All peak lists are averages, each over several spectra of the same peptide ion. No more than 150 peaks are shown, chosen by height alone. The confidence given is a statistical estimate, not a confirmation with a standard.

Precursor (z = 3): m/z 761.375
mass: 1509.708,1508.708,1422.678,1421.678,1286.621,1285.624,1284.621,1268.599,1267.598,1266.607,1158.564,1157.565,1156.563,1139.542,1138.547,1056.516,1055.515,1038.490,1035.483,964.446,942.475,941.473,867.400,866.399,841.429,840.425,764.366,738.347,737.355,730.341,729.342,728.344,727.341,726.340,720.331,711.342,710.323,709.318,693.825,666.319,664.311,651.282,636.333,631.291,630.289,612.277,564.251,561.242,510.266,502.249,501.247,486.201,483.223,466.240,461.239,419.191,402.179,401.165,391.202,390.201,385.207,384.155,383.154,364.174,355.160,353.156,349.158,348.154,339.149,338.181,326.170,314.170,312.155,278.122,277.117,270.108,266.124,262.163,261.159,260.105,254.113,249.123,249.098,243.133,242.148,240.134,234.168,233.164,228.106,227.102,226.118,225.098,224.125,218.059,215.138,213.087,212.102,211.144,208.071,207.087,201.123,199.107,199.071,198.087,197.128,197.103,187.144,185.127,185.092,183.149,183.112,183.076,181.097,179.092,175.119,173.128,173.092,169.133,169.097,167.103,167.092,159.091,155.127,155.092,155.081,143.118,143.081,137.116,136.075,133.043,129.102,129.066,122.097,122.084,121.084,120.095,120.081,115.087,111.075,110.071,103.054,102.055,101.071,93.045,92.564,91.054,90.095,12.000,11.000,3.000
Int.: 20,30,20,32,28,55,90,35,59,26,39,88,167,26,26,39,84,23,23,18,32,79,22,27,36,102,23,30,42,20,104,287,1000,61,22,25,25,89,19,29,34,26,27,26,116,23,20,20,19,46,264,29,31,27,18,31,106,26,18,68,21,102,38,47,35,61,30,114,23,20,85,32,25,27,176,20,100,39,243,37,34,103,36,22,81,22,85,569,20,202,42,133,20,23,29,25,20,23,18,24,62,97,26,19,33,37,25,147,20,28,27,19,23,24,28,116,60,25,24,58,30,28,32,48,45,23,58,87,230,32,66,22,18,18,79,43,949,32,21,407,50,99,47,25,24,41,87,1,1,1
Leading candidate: IFEAAELSHQTNTLPEVC[Carbamidomethyl]GR[Label:13C(6)15N(4)] - 99%
Molecular formula: C91[13C]6H154N24[15N]4O33S | Explained intensity: 78% | Protein: Glutamate synthase [NADPH] small chain (gltD, P09832) | Organism: Escherichia coli | Residues whose order the peaks leave open: I1-F2, A5-L7
Marked peaks:
  185.127 y1
  242.148 y2
  402.179 y3
  501.247 y4
  630.289 y5
  727.341 y6
  364.174 y6²⁺
  840.425 y7
  941.473 y8
  1055.515 y9
  1156.563 y10
  1284.621 y11
  1421.678 y12
  711.342 y12²⁺
  1508.708 y13
  261.159 b2
  390.201 b3
  461.239 b4
  612.277 y5-H2O
  1038.490 y9-NH3
  1138.547 y10-H2O
  1139.542 y10-NH3
  1266.607 y11-H2O
  1267.598 y11-NH3
  233.164 a2
  115.087 internal-AA-CO
  143.081 internal-AA
  173.128 internal-LS-CO
  183.112 internal-LS-H2O
  183.149 internal-LP-CO
  187.144 internal-TL-CO
  197.103 internal-SH-CO
  197.128 internal-TL-H2O
  199.107 internal-PE-CO
  201.123 internal-LS
  207.087 internal-SH-H2O
  211.144 internal-LP
  215.138 internal-TL
  218.059 internal-C[Carbamidomethyl]G
  225.098 internal-SH
  227.102 internal-PE
  243.133 internal-EL
  249.123 internal-FE-CO
  260.105 internal-VC[Carbamidomethyl]
  266.124 internal-HQ
  277.117 internal-FE
  314.170 internal-AEL
  326.170 internal-PEV
  338.181 internal-LSH
  348.154 internal-FEA
  353.156 internal-SHQ
  385.207 internal-AAEL
  401.165 internal-EAAE
  419.191 internal-FEAA
  466.240 internal-LSHQ
  486.201 internal-PEVC[Carbamidomethyl]
  101.071 imm. Q
  102.055 imm. E
  110.071 imm. H
  120.081 imm. F
  133.043 imm. C(cam)
  111.075 imm. H M+1
  121.084 imm. F M+1
  228.106 internal-PE M+1
  234.168 a2 M+1
  262.163 b2 M+1
  278.122 internal-FE M+1
  349.158 internal-FEA M+1
  391.202 b3 M+1
  502.249 y4 M+1
  631.291 y5 M+1
  728.344 y6 M+1
  729.342 y6 M+2
  730.341 y6 M+3
  841.429 y7 M+1
  942.475 y8 M+1
  1056.516 y9 M+1
  1157.565 y10 M+1
  1158.564 y10 M+2
  1268.599 y11-NH3 M+1
  1285.624 y11 M+1
  1286.621 y11 M+2
  1422.678 y12 M+1
  1509.708 y13 M+1

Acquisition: Species: Escherichia coli. Peptide fragmentation: HCD.